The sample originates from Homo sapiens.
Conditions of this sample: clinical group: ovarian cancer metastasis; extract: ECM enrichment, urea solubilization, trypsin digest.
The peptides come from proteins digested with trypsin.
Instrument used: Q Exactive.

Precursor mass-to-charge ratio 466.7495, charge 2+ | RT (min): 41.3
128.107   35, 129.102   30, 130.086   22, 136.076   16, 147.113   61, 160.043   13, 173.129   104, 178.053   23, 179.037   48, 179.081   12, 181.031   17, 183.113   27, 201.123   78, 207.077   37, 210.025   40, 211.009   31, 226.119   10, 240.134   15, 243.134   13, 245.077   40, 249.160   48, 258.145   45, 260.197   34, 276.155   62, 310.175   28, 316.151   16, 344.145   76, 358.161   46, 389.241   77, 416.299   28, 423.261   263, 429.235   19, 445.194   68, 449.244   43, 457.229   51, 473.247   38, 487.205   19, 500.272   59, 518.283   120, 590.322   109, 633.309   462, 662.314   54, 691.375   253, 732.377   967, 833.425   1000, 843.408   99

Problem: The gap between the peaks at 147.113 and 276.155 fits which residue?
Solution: Gap of 129.042 observed, consistent with residue mass 129.043 for glutamate (E).

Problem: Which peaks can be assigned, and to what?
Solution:
147.113 y(1)
276.155 y(2)
389.241 y(3)
732.377 y(6)
833.425 y(7)
201.123 b(2)
316.151 b(3)
445.194 b(4)
129.102 y(1)-H2O
130.086 y(1)-NH3
258.145 y(2)-H2O
183.113 b(2)-H2O
173.129 a(2)
243.134 int LE
245.077 int DE
344.145 int DEV
457.229 int DEVL

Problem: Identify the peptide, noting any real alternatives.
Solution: VTDEVLEK
Match probability: 0.99
Other possibilities: none